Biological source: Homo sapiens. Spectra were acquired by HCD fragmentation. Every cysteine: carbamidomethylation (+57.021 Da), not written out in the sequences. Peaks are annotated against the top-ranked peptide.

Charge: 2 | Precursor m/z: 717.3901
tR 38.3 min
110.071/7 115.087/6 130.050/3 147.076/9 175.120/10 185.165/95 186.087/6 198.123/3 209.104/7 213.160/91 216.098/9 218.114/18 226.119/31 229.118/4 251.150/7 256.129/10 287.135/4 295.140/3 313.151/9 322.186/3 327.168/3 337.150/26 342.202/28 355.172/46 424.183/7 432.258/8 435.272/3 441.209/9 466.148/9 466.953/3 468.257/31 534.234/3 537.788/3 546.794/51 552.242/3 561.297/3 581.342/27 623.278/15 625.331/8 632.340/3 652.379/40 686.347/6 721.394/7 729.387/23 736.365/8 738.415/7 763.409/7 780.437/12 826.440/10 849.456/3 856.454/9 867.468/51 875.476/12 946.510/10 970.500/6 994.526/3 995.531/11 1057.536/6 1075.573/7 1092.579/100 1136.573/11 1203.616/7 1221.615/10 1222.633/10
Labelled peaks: {"y1 +Q": 147.076, "y2 +A": 218.114, "y3 +H": 355.172, "y4 +L": 468.257, "y5 +L": 581.342, "y6 +A": 652.379, "y7 +Q": 780.437, "y8 +S": 867.468, "y9 +Q": 995.531, "y10 +P": 1092.579, "y10^2": 546.794, "y11 +E": 1221.615, "b2 +LV": 213.160, "b3 +E": 342.202, "y1-NH3": 130.050, "y7-NH3": 763.409, "y8-H2O": 849.456, "y10-H2O^2": 537.788, "y11-H2O": 1203.616, "a2": 185.165, "internal-PQ-CO": 198.123, "internal-HA": 209.104, "internal-QS": 216.098, "internal-PQ": 226.119, "internal-VE": 229.118, "internal-LH": 251.150, "internal-SQA": 287.135, "internal-PQS-H2O": 295.140, "internal-PQS": 313.151, "internal-LHA": 322.186, "internal-ALLH": 435.272, "internal-PQSQ": 441.209, "internal-PQSQAL": 625.331, "H immonium": 110.071}
Candidate: LVEPQSQALLHAQ, probability 0.99
Molecular formula: C63H104N18O20; Monoisotopic mass: 1432.7674 Da; Bond coverage: 11 of 12; From protein: Amyloid beta precursor protein binding family B member 1 (APBB1, O00213); Protein positions: 433-445; Observed mass: 1432.766 Da; Residues whose order the peaks leave open: L1-V2